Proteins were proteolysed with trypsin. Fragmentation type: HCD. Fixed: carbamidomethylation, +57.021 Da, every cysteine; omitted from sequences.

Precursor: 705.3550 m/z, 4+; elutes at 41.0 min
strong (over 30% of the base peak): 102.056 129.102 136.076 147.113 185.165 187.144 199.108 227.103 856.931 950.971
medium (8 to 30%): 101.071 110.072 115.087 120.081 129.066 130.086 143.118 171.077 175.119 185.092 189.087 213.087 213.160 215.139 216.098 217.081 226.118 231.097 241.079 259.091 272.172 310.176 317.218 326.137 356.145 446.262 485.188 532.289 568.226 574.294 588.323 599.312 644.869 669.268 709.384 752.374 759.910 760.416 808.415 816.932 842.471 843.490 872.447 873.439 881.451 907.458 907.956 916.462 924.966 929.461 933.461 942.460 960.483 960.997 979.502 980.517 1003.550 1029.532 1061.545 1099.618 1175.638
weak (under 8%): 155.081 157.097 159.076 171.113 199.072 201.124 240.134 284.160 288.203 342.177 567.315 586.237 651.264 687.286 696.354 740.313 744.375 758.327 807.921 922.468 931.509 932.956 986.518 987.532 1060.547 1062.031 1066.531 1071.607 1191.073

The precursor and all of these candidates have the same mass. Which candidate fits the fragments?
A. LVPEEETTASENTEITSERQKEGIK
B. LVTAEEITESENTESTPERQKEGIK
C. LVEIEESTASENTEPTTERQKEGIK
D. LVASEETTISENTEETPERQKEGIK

The answer is A.

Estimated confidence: 99%
Fragment ions: 129.102: y1-H2O, 185.165: a2, 147.113: y1, 102.056: Imm-E, 356.145: int PEE, 485.188: int PEEE, 130.086: y1-NH3, 213.160: b2, 816.932: y14^2, 101.071: Imm-Q, 644.869: y11^2, 808.415: y14-NH3^2, 709.384: y12^2, 924.966: y16^2, 317.218: y3, 960.483: y17^2, 916.462: y16-NH3^2, 588.323: y10^2, 760.416: y13^2+i, 1175.638: y10, 759.910: y13^2, 881.451: y15^2, 872.447: y15-H2O^2, 1061.545: y19^2, 446.262: y4, 586.237: int PEEET, 807.921: y14-H2O^2, 687.286: int PEEETT
Further peaks fit a co-eluting peptide: GGGGGGSGGIGYPYPR, charge 2, m/z 704.83; its peaks: 175.119: y1, 272.172: y2, 532.289: y4, 752.374: y6, 979.502: y9, 1066.531: y10